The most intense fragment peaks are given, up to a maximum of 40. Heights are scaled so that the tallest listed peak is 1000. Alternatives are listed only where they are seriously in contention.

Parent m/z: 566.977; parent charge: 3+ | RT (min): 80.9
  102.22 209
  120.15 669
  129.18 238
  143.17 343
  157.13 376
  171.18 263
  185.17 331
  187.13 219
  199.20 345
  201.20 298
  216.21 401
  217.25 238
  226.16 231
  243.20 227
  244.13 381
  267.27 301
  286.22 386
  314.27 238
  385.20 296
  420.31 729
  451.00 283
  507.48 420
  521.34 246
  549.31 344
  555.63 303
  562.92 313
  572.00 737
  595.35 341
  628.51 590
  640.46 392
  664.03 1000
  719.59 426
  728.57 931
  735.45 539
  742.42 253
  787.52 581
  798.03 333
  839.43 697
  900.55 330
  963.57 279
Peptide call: NEEALELLFSHLRK, firm, 99%
Elemental formula: C76H123N21O23
Monoisotopic mass: 1697.9101 Da
Share of listed intensity explained: 48%
Cleavages seen: 8 of 13
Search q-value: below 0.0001
Order taken from the database: N1-E2, S10-K14
Assignments: Imm-F = 120.15 | y1-H2O = 129.18 | b3++ = 187.13 | a2 = 216.21 | b2-H2O = 226.16 | b2 = 244.13 | y7++ = 451.00 | y8++ = 507.48 | b9-H2O++ = 521.34 | y9++ = 572.00 | y10++ = 628.51 | y5 = 640.46 | y11++ = 664.03 | y12++ = 728.57 | y6 = 787.52 | y7 = 900.55

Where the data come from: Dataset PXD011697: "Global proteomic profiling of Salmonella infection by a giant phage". The biological source of the sample is Salmonella phage SPN3US. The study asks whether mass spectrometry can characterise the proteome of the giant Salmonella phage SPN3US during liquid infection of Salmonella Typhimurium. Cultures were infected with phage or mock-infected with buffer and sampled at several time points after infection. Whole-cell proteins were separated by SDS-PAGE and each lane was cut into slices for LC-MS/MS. Sample conditions: material: cells; medium: M9CA medium with glucose. Proteolysis: trypsin. What were the spectra measured on? Orbitrap Fusion Lumos. Fragment m/z values are accurate only to about 0.5.